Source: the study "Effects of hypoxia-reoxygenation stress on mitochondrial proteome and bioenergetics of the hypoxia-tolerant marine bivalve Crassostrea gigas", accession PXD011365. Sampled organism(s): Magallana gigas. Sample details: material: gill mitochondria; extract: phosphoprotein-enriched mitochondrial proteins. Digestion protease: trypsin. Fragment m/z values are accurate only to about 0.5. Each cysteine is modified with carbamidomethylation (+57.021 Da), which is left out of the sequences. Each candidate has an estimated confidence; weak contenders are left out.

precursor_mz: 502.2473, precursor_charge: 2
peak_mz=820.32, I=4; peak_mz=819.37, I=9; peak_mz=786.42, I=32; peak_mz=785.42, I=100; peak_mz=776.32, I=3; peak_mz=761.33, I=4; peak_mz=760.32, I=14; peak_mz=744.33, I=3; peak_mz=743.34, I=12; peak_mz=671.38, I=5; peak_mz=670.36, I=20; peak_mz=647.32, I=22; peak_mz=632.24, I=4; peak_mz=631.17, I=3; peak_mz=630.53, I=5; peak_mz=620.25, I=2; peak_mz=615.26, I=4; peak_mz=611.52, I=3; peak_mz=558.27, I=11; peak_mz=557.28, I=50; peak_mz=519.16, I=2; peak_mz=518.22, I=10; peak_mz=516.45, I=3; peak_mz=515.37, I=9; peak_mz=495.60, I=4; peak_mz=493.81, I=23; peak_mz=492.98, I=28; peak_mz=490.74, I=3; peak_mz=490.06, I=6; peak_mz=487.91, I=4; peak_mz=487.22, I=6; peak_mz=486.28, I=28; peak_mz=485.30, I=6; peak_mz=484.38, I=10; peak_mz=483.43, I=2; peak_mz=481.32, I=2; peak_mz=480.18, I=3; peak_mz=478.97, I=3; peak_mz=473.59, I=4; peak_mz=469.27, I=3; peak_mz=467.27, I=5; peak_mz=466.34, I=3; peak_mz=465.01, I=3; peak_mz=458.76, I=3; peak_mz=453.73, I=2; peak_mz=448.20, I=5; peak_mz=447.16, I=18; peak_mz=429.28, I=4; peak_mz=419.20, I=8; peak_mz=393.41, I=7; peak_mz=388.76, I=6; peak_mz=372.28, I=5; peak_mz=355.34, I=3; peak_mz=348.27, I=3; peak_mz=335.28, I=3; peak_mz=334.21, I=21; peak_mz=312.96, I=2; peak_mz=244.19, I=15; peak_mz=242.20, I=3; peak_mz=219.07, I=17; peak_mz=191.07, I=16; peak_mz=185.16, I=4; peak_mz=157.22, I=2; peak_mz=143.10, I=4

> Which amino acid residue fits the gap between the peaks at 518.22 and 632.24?
For a gap of 114.02, the match is asparagine (N), with residue mass 114.04.

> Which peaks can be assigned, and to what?
y2 +PK = 244.19 | y3 +Q = 372.28 | y4 +N = 486.28 | y5 +A = 557.28 | y6 +L = 670.36 | y7 +D = 785.42 | y8²⁺ +M = 458.76 | b2 +SM = 219.07 | b3 +D = 334.21 | b4 +L = 447.16 | b5 +A = 518.22 | b6 +N = 632.24 | b7 +Q = 760.32 | y4-NH3 = 469.27 | b6-NH3 = 615.26 | b7-NH3 = 743.34 | a2 = 191.07 | a4 = 419.20 | b4 iso1 = 448.20 | y4 iso1 = 487.22 | b5 iso1 = 519.16 | y5 iso1 = 558.27 | y6 iso1 = 671.38 | b7-NH3 iso1 = 744.33 | b7 iso1 = 761.33 | y7 iso1 = 786.42

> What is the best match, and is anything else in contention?
1. SMDLANQPK (confidence 0.99)

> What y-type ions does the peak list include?
y2, y3, y4, y5, y6, y7 and y8.

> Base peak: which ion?
m/z 785.42 is identified as y7, representing the last 7 residues (DLANQPK), charge 1+.